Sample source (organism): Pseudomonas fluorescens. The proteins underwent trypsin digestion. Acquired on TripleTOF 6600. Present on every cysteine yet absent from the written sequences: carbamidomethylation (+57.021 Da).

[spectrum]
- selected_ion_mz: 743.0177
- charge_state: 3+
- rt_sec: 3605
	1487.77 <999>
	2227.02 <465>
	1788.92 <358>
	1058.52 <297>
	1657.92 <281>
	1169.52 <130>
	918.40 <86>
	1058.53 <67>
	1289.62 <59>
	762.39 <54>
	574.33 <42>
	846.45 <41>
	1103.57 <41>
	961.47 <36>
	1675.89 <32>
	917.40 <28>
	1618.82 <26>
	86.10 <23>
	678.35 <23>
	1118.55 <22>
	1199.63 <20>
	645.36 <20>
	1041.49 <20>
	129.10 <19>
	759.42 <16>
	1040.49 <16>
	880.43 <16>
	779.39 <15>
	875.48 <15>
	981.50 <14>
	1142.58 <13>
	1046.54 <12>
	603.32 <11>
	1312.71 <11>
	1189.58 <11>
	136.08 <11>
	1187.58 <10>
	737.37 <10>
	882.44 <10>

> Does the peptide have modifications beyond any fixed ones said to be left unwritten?
Nope.

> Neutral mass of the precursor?
It comes to 2226.031 Da, via (m/z − 1.00728) × 3.

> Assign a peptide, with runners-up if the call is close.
{"LKDGTYTTCEPDSNAWQLK": "99%"}

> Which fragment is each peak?
y4 574.33
y6 759.42
y7 846.45
y8 961.47
y9 1058.52
y10 1187.58
b6 678.35
b7 779.39
b8 880.43
b9 1040.49
b10 1169.52
y1-H2O 129.10
y9-NH3 1041.49
p 2227.02
imm. L/I 86.10
imm. Y 136.08

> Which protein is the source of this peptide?
LPS-assembly protein LptD (lptD, A0ABY1T8B1), residues 259 to 277 (not unique: other genes encoding it, 1).

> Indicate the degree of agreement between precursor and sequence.
The calculated m/z is 743.0160, so the error is +2.2 ppm.

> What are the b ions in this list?
b6, b7, b8, b9 and b10.